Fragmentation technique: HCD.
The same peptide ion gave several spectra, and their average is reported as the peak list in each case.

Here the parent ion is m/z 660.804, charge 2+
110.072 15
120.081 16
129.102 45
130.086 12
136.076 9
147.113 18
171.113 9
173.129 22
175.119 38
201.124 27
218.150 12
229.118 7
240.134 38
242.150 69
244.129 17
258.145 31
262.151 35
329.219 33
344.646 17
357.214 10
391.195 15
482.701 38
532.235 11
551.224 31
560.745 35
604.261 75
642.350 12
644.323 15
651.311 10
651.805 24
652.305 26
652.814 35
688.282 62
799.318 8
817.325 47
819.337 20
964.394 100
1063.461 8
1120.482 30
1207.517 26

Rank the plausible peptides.
ISGVFEHC[Carbamidomethyl]ESR, 99%

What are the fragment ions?
imm(H) (110.072) | imm(F) (120.081) | a2 (173.129) | y1 (175.119) | b2 (201.124) | b3-H2O (240.134) | internal SGV (244.129) | b3 (258.145) | y2 (262.151) | a4 (329.219) | y5++ (344.646) | b4 (357.214) | y3 (391.195) | y7++ (482.701) | y8++ (532.235) | y4 (551.224) | y9++ (560.745) | y10++ (604.261) | y5 (688.282) | y6-H2O (799.318) | y6 (817.325) | y7 (964.394) | y8 (1063.461) | y9 (1120.482) | y10 (1207.517)

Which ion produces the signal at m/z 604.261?
At m/z 604.261 the ion is y10++, which denotes the last 10 residues (SGVFEHCESR), charge 2+.

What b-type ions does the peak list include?
b2, b3 and b4.